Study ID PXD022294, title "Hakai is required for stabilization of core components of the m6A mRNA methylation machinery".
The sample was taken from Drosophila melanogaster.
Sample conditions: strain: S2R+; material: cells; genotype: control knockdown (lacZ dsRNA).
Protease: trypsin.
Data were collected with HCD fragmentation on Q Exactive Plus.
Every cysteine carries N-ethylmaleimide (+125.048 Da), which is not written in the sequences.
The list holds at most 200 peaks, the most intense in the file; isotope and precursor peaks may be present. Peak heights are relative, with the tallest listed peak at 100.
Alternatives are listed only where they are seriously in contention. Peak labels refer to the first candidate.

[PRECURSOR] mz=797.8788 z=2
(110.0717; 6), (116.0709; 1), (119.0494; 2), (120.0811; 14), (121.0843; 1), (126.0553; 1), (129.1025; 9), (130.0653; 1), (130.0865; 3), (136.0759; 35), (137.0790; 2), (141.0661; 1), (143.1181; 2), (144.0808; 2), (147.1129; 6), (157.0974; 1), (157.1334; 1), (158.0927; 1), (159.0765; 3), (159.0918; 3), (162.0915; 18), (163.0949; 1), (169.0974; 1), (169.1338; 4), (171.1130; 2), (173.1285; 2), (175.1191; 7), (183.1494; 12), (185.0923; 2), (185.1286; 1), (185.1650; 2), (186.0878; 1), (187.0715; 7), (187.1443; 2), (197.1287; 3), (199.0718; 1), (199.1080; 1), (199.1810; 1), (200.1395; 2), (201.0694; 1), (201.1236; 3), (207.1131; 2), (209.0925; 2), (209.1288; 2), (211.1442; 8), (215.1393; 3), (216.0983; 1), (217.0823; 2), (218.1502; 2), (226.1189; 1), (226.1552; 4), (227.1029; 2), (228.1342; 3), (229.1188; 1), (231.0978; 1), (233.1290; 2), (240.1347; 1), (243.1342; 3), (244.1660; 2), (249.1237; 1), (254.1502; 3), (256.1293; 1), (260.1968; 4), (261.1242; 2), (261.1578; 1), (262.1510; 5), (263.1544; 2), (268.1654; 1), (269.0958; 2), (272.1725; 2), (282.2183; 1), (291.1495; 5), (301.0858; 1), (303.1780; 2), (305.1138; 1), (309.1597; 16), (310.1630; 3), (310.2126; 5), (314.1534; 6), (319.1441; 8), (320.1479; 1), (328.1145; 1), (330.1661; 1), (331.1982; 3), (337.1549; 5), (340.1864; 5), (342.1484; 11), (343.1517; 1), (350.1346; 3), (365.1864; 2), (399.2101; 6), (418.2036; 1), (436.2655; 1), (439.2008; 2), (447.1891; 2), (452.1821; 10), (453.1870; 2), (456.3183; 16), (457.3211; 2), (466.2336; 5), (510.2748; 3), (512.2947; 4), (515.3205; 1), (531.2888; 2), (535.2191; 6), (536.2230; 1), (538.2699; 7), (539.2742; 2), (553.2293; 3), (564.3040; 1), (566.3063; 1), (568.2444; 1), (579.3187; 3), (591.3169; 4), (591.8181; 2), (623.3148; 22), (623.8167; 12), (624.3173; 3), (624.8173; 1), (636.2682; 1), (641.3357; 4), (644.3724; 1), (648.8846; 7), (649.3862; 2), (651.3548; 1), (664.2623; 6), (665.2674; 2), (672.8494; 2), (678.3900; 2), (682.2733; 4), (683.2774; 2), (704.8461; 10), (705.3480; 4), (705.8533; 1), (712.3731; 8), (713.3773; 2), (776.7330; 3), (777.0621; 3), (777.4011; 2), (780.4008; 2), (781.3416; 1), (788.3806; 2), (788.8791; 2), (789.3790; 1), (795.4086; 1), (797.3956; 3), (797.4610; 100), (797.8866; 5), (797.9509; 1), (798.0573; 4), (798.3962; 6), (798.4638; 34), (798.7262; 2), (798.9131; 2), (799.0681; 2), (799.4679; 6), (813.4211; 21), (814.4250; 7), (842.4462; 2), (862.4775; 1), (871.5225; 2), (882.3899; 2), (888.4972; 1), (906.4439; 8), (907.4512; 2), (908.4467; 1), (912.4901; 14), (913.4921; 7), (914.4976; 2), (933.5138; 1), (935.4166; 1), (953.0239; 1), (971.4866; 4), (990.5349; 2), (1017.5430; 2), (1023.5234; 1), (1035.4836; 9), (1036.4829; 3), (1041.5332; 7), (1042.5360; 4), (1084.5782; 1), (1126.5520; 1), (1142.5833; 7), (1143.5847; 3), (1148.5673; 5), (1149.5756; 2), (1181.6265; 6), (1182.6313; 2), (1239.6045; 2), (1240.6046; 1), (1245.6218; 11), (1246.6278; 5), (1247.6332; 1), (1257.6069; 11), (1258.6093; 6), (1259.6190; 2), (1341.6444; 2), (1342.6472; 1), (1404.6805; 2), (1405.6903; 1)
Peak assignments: 136.0759 Imm-Y | 623.3148 y10^2 | 623.8167 y10^2 isotope | 1245.6218 y10 | 704.8461 y11^2 | 129.1025 y1-18 | 1035.4836 y8 | 906.4439 y7 | 187.0715 b2 | 147.1129 y1 | 1181.6265 y10-64 | 340.1864 int PLE | 1246.6278 y10 isotope | 466.2336 y4 | 1148.5673 y9 | 591.3169 y10-64^2 | 971.4866 y8-64 | 705.3480 y11^2 isotope | 624.3173 y10^2 2nd isotope | 1036.4829 y8 isotope | 579.3187 y5 | 130.0865 y1-17 | 159.0765 a2 | 350.1346 b3 | 201.1236 y2-17 | 842.4462 y7-64 | 200.1395 y2-18 | 137.0790 Imm-Y isotope | 218.1502 y2 | 1182.6313 y10-64 isotope | 678.3900 y6 | 447.1891 b4 | 788.8791 precursor-18^2 | 672.8494 y11-64^2 | 780.4008 int PLECVL | 907.4512 y7 isotope | 365.1864 y3 | 1149.5756 y9 isotope | 591.8181 y10-64^2 isotope | 789.3790 precursor-18^2 isotope | 624.8173 y10^2 3rd isotope | 1247.6332 y10 2nd isotope | 568.2444 int PLEC | 1084.5782 y9-64 | 908.4467 y7 2nd isotope | 515.3205 y5-64 | 705.8533 y11^2 2nd isotope
Match: GEYPLECVLTM[+15.9949]AK - firm
Mods: oxidation on M11; Molecular formula: C70H111N15O23S2; Calculated monoisotopic mass: 1593.7419 Da; Explained intensity: 26%; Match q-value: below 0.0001; Observed mass: 1593.743 Da; Residues whose order the peaks leave open: G1-E2
Likely also present: FGEM[+15.9949]ERDALISHGAAFLLQDR (3+, m/z 798.06): 175.1191 y1 | 418.2036 y3 | 531.2888 y4 | 644.3724 y5 | 862.4775 y7 | 933.5138 y8 | 990.5349 y9